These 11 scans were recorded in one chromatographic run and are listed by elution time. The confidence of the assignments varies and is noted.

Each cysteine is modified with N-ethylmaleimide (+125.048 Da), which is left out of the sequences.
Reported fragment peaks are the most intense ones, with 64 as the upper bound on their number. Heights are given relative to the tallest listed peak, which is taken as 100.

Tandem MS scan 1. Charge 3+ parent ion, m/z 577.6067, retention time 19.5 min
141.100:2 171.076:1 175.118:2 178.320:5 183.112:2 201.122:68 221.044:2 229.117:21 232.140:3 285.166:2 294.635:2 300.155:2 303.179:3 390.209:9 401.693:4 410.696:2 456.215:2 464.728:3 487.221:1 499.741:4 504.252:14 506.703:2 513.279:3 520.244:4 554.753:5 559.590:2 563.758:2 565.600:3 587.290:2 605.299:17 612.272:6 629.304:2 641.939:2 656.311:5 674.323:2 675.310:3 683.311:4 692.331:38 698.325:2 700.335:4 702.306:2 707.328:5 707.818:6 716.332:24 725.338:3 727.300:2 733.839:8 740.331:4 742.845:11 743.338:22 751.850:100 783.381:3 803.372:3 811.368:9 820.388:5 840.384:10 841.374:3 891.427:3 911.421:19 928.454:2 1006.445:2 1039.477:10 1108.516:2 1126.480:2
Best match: DLAGRPDDAQSTNSAGR (99%)
Fragment ions: 175.118 -> y1; 201.122 -> a2; 229.117 -> b2; 232.140 -> y2; 285.166 -> y3-H2O; 300.155 -> b3; 303.179 -> y3; 390.209 -> y4; 401.693 -> y8-H2O²⁺; 410.696 -> y8²⁺; 456.215 -> b9²⁺; 487.221 -> y5-NH3; 504.252 -> y5; 513.279 -> b5; 520.244 -> b10²⁺; 554.753 -> b11-H2O²⁺; 563.758 -> b11²⁺; 587.290 -> y6-H2O; 605.299 -> y6; 674.323 -> y7-H2O; 675.310 -> y7-NH3; 692.331 -> y7; 707.328 -> y14-H2O²⁺; 707.818 -> y14-NH3²⁺; 716.332 -> y14²⁺; 742.845 -> y15-H2O²⁺; 743.338 -> y15-NH3²⁺; 751.850 -> y15²⁺; 820.388 -> y8; 840.384 -> b8; 891.427 -> y9; 911.421 -> b9; 1006.445 -> y10; 1039.477 -> b10

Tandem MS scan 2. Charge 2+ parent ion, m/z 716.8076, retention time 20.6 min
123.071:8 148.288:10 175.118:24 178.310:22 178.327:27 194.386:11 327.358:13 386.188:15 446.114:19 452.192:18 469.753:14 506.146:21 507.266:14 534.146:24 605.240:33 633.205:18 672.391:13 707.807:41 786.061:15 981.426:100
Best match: ENAHPDFDSSSAR (60%)
Fragment ions: 175.118 -> y1; 452.192 -> b4; 707.807 -> precursor-H2O²⁺; 981.426 -> y9

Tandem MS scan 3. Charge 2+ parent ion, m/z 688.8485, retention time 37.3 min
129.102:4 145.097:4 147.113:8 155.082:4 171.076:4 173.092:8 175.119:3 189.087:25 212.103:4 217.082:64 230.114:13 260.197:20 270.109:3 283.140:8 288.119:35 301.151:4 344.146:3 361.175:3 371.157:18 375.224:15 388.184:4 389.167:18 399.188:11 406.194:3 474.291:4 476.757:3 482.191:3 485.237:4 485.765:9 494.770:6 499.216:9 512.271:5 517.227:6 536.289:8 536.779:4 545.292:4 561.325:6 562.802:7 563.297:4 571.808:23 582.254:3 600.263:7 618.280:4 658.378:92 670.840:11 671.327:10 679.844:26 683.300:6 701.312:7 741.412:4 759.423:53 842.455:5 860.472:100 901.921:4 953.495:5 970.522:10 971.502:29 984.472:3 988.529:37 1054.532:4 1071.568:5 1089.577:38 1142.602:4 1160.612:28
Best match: SEATQTTPSVDLK (99%)
Fragment ions: 129.102 -> y1-H2O; 145.097 -> internal-AT-CO; 147.113 -> y1; 155.082 -> internal-AT-H2O; 173.092 -> internal-AT; 189.087 -> a2; 212.103 -> internal-TQ-H2O; 217.082 -> b2; 230.114 -> internal-TQ; 260.197 -> y2; 270.109 -> b3-H2O; 283.140 -> internal-ATQ-H2O; 288.119 -> b3; 301.151 -> internal-ATQ; 361.175 -> a4; 371.157 -> b4-H2O; 375.224 -> y3; 389.167 -> b4; 399.188 -> internal-PSVD; 474.291 -> y4; 485.765 -> y9-H2O²⁺; 494.770 -> y9²⁺; 499.216 -> b5-H2O; 512.271 -> internal-PSVDL; 517.227 -> b5; 536.289 -> y10-H2O²⁺; 536.779 -> y10-NH3²⁺; 545.292 -> y10²⁺; 561.325 -> y5; 571.808 -> y11-H2O²⁺; 600.263 -> b6-H2O; 658.378 -> y6; 679.844 -> precursor-H2O²⁺; 701.312 -> b7-H2O; 741.412 -> y7-H2O; 759.423 -> y7; 842.455 -> y8-H2O; 860.472 -> y8; 970.522 -> y9-H2O; 971.502 -> y9-NH3; 984.472 -> b10-H2O; 988.529 -> y9; 1071.568 -> y10-H2O; 1089.577 -> y10; 1142.602 -> y11-H2O; 1160.612 -> y11

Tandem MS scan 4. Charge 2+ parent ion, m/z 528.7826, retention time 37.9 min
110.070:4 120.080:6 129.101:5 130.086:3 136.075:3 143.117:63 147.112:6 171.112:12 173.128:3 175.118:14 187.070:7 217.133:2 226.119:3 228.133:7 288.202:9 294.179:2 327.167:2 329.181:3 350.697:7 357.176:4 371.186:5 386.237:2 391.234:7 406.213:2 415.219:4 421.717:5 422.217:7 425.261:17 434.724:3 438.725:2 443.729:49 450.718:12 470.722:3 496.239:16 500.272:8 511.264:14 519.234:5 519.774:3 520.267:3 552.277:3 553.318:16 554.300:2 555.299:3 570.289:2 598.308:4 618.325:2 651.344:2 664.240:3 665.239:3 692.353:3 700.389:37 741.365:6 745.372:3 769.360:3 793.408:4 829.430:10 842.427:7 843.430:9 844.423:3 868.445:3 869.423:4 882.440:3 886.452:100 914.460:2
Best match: GIGEFQHLR (99%)
Fragment ions: 110.070 -> immonium H; 120.080 -> immonium F; 143.117 -> a2; 171.112 -> b2; 175.118 -> y1; 187.070 -> internal-GE; 228.133 -> b3; 288.202 -> y2; 329.181 -> a4; 350.697 -> y5²⁺; 357.176 -> b4; 406.213 -> y6-H2O²⁺; 415.219 -> y6²⁺; 425.261 -> y3; 434.724 -> y7-H2O²⁺; 443.729 -> y7²⁺; 500.272 -> y8²⁺; 519.774 -> precursor-H2O²⁺; 520.267 -> precursor-NH3²⁺; 553.318 -> y4; 700.389 -> y5; 741.365 -> a7; 769.360 -> b7; 829.430 -> y6; 868.445 -> y7-H2O; 869.423 -> y7-NH3; 882.440 -> b8; 886.452 -> y7

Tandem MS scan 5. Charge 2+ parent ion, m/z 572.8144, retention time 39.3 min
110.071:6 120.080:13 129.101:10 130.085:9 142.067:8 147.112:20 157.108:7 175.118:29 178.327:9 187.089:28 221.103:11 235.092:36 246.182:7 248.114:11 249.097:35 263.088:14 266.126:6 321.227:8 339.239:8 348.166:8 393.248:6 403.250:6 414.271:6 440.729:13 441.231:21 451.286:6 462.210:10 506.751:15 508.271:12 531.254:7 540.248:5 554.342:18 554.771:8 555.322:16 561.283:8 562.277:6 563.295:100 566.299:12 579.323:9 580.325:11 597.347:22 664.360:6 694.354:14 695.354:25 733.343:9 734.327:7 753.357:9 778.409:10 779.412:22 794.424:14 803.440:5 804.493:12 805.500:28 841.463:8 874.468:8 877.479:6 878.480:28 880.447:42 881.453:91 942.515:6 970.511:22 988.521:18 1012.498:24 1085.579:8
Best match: RNALAAPFER (90%)
Fragment ions: 120.080 -> immonium F; 157.108 -> y1-H2O; 175.118 -> y1; 531.254 -> y4-NH3; 580.325 -> b6-NH3; 597.347 -> b6; 803.440 -> y7; 841.463 -> b8; 874.468 -> y8; 942.515 -> a9; 970.511 -> b9; 988.521 -> y9

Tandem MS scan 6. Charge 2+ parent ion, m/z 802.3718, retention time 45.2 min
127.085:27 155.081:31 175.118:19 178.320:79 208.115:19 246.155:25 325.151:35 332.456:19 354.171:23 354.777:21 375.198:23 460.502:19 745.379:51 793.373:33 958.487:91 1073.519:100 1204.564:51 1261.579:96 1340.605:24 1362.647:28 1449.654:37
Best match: GPSTGMDGGVEQLEAR (99%)
Fragment ions: 127.085 -> a2; 155.081 -> b2; 175.118 -> y1; 246.155 -> y2; 325.151 -> b4-H2O; 375.198 -> y3; 745.379 -> y6; 793.373 -> precursor-H2O²⁺; 958.487 -> y9; 1073.519 -> y10; 1204.564 -> y11; 1261.579 -> y12; 1449.654 -> y14

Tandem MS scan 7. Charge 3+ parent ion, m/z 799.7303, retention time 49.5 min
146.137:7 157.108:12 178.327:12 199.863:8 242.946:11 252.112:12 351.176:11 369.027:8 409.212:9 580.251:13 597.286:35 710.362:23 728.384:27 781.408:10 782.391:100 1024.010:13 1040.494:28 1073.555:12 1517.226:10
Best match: NHVLADLADGTHIPEPHASTSSK (60%)
Fragment ions: 252.112 -> b2; 351.176 -> b3; 409.212 -> b8-NH3²⁺; 1024.010 -> y20²⁺; 1040.494 -> y10; 1073.555 -> y21²⁺

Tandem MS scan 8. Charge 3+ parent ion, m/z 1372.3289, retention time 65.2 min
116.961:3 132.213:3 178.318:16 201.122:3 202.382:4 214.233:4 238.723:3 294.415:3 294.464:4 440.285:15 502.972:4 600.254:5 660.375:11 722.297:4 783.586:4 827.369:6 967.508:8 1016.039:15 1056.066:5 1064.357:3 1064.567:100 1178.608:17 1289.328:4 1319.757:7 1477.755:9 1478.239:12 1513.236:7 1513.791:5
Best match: EVLEDNFGGEAPMANGQPMPPPNFQQPQQQGVNKPPVK (60%)
Fragment ions: 201.122 -> a2; 440.285 -> y4; 660.375 -> y12²⁺; 967.508 -> y17²⁺; 1016.039 -> y18²⁺; 1056.066 -> y19-NH3²⁺; 1064.567 -> y19²⁺; 1178.608 -> y21²⁺; 1319.757 -> y12; 1477.755 -> y27²⁺; 1513.236 -> y28²⁺

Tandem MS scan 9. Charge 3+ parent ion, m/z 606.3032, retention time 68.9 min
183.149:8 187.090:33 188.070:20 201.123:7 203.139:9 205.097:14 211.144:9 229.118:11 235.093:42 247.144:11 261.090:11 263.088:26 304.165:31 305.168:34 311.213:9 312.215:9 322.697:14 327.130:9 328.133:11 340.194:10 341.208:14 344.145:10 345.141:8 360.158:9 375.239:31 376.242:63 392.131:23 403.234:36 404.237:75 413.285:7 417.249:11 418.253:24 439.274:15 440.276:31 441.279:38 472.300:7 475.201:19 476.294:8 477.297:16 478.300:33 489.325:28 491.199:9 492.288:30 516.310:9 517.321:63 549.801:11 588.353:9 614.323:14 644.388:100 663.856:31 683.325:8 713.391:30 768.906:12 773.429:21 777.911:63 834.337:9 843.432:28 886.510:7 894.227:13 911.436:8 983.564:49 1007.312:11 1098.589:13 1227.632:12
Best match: MMEVVEDPLEPPRFK (99%)
Fragment ions: 235.093 -> a2; 263.088 -> b2; 322.697 -> y5²⁺; 344.145 -> internal-VED; 360.158 -> internal-MEV; 392.131 -> b3; 491.199 -> b4; 492.288 -> y8²⁺; 549.801 -> y9²⁺; 614.323 -> y10²⁺; 644.388 -> y5; 663.856 -> y11²⁺; 713.391 -> y12²⁺; 768.906 -> y13-H2O²⁺; 773.429 -> y6; 777.911 -> y13²⁺; 834.337 -> b7; 843.432 -> y14²⁺; 886.510 -> y7; 983.564 -> y8; 1098.589 -> y9; 1227.632 -> y10

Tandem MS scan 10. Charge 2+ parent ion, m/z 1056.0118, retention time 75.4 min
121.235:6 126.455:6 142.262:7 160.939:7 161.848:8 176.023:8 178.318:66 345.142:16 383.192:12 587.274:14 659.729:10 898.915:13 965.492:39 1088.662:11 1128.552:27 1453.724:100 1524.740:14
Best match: ELSAADAPIDYPSFESAISK (60%)
Fragment ions: 345.142 -> internal-SAAD; 383.192 -> b4-H2O; 587.274 -> b6; 965.492 -> y9; 1128.552 -> y10; 1453.724 -> y13; 1524.740 -> y14

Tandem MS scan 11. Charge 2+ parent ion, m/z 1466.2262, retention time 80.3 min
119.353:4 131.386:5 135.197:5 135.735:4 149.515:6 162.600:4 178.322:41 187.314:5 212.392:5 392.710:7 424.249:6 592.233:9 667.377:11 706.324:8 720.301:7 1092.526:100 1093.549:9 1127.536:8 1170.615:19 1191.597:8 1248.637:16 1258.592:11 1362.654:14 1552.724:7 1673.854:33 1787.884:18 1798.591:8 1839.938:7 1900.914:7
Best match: SENNFPSLAALNPTLNGVPTSTTNTSQR (90%)
Fragment ions: 592.233 -> b5; 1092.526 -> y10; 1127.536 -> b11-NH3; 1170.615 -> y23²⁺; 1191.597 -> y11; 1248.637 -> y12; 1258.592 -> b12; 1362.654 -> y13; 1673.854 -> y16; 1787.884 -> y17; 1839.938 -> b18

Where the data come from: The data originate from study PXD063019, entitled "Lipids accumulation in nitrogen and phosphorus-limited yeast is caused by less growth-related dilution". The study covers Yarrowia lipolytica and Rhodotorula toruloides. The sample: strain: IFO0880; material: cells; method: label-free data-dependent acquisition, Orbitrap Fusion Lumos. Cleavage enzyme: trypsin. The fragments were produced by HCD.